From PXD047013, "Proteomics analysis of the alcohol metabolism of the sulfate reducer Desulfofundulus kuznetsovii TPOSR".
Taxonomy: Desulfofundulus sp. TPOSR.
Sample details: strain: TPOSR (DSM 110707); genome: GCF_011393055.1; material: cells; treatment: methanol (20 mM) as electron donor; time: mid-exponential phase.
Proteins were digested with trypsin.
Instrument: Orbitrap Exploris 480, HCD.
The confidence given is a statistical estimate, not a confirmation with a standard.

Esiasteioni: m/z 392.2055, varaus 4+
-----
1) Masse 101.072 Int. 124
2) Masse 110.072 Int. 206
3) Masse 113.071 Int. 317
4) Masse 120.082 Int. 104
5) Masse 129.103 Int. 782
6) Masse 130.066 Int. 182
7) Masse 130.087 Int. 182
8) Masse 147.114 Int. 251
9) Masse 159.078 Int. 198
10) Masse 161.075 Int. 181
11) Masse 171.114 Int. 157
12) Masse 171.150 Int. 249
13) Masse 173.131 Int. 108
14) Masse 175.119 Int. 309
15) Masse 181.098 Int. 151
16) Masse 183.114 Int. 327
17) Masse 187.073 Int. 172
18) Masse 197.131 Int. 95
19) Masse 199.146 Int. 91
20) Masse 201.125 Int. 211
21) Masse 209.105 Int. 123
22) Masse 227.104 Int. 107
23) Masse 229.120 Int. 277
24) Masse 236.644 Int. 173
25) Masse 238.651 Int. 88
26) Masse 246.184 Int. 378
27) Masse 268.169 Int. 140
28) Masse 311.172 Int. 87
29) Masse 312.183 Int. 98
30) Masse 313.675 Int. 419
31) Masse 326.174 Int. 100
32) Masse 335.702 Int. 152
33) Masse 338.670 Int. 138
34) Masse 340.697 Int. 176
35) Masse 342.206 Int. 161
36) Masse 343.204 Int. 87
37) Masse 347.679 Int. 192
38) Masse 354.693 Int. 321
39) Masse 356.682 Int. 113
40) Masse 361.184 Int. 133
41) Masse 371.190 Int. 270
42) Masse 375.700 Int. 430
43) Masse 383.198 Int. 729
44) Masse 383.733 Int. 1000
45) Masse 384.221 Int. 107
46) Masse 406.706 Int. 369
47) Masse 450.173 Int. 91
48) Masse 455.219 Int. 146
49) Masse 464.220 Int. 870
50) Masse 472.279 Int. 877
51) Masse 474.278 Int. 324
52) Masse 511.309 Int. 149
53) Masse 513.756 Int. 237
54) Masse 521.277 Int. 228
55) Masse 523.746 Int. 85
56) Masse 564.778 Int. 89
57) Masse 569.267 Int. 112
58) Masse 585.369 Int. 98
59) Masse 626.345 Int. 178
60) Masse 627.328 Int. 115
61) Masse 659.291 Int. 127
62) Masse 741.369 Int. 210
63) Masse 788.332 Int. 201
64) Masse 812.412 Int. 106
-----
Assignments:
464.22 → y8^2+
313.68 → y5^2+
406.71 → y7^2+
175.12 → y1
229.12 → b2
371.19 → y6^2+
513.76 → y9^2+
201.13 → a2
741.37 → y6
110.07 → H immonium
626.35 → y5
342.21 → b3
511.31 → y4
455.22 → y8-H2O^2+
812.41 → y7
312.18 → y2
Assignment: EVLPTVDADDKAHR (near certain)
Elemental formula: C66H108N20O24; Calculated mass: 1564.7845 Da; Error: +5.3 ppm; Backbone bonds with an ion: 10 of 13; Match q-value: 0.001; Neutral mass: 1564.793 Da; Order not fixed by the main ion series: E1-V2, P4-T5, K11-A12